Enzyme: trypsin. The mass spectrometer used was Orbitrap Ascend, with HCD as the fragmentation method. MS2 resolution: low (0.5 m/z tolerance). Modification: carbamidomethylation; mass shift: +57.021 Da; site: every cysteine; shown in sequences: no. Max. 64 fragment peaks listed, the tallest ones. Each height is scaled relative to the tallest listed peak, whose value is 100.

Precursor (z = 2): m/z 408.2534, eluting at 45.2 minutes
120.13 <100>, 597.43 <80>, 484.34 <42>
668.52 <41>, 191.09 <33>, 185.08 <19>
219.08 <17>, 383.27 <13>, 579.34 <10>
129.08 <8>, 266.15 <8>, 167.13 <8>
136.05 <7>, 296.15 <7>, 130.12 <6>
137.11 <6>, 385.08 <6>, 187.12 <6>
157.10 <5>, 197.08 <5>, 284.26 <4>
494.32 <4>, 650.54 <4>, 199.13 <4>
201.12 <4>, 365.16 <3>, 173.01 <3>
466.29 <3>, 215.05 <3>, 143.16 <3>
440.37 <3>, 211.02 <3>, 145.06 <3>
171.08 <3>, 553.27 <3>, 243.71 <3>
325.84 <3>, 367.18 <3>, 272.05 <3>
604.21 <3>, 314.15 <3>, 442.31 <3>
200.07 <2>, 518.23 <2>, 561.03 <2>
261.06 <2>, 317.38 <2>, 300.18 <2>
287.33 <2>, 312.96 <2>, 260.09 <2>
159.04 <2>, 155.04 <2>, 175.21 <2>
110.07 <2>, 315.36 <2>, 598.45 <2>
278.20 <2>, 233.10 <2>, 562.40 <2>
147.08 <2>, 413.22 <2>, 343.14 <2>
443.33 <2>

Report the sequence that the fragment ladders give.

The precursor m/z of 408.2534 at charge 2+ translates to a neutral mass of 814.492 Da.

Start at 19.018 (water plus a proton) and follow the y series from the C-terminus:
y? 185.08: +166.06 = a stretch that the mass alone does not identify
y? 284.26: +99.18 = V
y? 383.27: +99.01 = V
y? 484.34: +101.07 = T
y? 597.43: +113.09 = L/I
y? 668.52: +71.09 = A
End of the y ladder to MH+: 146.98 = F

From these steps alone: FALTVV[166.06]. Any L could be I.

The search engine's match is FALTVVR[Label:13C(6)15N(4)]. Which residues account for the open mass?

Gap 166.06 -> R[Label:13C(6)15N(4)] (166.109)
Calculated mass 814.494 Da; observed 814.492 Da.

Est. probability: 99%
Annotated peaks:
| m/z | ion |
|---|---|
| 167.13 | y1-H2O |
| 185.08 | y1 |
| 191.09 | a2 |
| 201.12 | b2-H2O |
| 219.08 | b2 |
| 284.26 | y2 |
| 314.15 | b3-H2O |
| 383.27 | y3 |
| 466.29 | y4-H2O |
| 484.34 | y4 |
| 579.34 | y5-H2O |
| 597.43 | y5 |
| 598.45 | y5 iso1 |
| 668.52 | y6 |